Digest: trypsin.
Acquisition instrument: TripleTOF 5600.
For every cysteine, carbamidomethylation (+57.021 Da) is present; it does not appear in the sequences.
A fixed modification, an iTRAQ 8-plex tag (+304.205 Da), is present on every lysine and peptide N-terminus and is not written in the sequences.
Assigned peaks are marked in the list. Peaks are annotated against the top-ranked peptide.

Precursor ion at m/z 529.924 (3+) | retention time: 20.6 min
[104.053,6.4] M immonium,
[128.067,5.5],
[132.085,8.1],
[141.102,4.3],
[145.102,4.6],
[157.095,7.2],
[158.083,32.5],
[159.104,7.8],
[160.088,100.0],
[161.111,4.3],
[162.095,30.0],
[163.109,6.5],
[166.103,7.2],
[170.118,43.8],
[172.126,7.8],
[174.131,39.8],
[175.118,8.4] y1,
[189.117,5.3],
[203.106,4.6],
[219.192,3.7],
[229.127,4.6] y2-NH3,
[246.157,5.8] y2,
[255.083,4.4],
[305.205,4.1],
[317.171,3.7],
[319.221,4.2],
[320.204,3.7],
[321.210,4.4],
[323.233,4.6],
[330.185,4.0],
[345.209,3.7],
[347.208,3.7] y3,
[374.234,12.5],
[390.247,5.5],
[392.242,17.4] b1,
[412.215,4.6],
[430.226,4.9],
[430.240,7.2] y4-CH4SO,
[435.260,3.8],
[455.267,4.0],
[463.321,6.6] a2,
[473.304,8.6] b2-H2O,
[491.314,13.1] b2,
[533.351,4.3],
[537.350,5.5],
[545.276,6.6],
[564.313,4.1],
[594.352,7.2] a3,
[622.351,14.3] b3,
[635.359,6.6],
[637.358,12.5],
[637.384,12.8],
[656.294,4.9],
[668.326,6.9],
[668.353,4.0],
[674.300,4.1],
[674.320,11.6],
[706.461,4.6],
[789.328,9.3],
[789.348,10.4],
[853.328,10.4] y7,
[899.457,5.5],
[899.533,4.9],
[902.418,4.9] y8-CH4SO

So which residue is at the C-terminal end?
It is arginine (R).

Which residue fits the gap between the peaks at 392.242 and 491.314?
They sit 99.072 apart, and that matches valine (V) (residue mass 99.068).

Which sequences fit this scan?
  SVMIDEDM(+15.99)TAR, probability 99%

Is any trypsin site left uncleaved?
Missed cleavages: none.

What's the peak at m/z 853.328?
For m/z 853.328, the assignment is y7: the last 7 residues (DEDMTAR), charge 1+.

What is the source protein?
Scaffold protein ILK (Ilk, O55222), residues 324 to 334.